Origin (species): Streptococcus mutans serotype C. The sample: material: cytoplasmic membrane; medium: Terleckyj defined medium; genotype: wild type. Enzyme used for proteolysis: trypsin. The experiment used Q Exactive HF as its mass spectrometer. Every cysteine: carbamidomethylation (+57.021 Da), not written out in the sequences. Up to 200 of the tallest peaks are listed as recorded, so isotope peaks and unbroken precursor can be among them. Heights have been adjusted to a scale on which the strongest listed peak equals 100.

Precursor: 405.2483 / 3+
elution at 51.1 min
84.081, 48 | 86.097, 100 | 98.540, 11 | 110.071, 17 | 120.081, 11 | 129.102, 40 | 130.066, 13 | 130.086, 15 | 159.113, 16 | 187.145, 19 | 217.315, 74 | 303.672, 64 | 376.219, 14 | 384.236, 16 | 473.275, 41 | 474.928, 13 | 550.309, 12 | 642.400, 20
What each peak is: 84.081 = imm(K-17); 86.097 = imm(L/I); 129.102 = y1-18; 130.086 = y1-17; 187.145 = a2; 376.219 = y4; 473.275 = y5; 642.400 = b5
Leading candidate: TIKLWVPTGAK (prob. 90%)
Mods: none | Elemental formula: C58H96N14O14 | Precursor error: +0.0 ppm | Explained intensity: 54% | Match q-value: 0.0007 | Protein's organism: Streptococcus mutans | Precursor neutral mass: 1212.723 Da | Stretches of unproven order: T1-W5, T8-K11